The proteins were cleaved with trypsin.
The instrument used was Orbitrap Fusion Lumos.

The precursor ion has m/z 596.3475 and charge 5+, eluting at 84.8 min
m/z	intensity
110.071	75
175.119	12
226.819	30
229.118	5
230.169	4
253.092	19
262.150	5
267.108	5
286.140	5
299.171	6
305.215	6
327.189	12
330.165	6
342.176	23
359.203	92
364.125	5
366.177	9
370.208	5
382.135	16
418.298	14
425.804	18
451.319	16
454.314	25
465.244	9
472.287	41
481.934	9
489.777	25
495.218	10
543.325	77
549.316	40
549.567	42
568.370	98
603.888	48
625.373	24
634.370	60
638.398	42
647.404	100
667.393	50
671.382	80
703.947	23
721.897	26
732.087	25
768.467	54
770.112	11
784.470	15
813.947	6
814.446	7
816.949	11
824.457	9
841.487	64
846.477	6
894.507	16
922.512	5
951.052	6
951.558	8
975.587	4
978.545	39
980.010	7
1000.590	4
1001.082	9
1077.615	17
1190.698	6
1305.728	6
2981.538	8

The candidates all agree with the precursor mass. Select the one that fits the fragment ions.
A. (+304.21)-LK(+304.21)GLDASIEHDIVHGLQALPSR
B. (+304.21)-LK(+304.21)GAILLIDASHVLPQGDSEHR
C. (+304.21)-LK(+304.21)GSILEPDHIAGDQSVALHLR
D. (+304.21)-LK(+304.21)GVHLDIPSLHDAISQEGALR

A: (+304.21)-LK(+304.21)GLDASIEHDIVHGLQALPSR. Number of matched b and y ions: 28 for A, 5 for B, 4 for C and 4 for D.

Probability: 99%
Annotated peaks: imm H (110.071) | y1 (175.119) | internal LD (229.118) | internal HD (253.092) | y2 (262.150) | internal EH (267.108) | internal GLD (286.140) | internal GLQ (299.171) | intact tag (305.215) | y6-H2O(2+) (327.189) | internal SIE (330.165) | y3-NH3 (342.176) | y3 (359.203) | internal EHD-H2O (364.125) | internal HDI (366.177) | internal GLQA (370.208) | internal EHD (382.135) | b1 (418.298) | b2(2+) (425.804) | b3(2+) (454.314) | internal HDIV (465.244) | y4 (472.287) | y9(2+) (489.777) | internal IEHD (495.218) | y5 (543.325) | b5(2+) (568.370) | b6(2+) (603.888) | b12(3+) (634.370) | b7-H2O(2+) (638.398) | b7(2+) (647.404) | b13(3+) (667.393) | y6 (671.382) | b8(2+) (703.947) | y13(2+) (721.897) | b15(3+) (732.087) | b9(2+) (768.467) | y7 (784.470) | y8-NH3 (824.457) | y8 (841.487) | b11(2+) (894.507) | b12(2+) (951.052) | b12(2+) M+1 (951.558) | y9 (978.545) | b13(2+) (1000.590) | y10 (1077.615) | y11 (1190.698) | y12 (1305.728)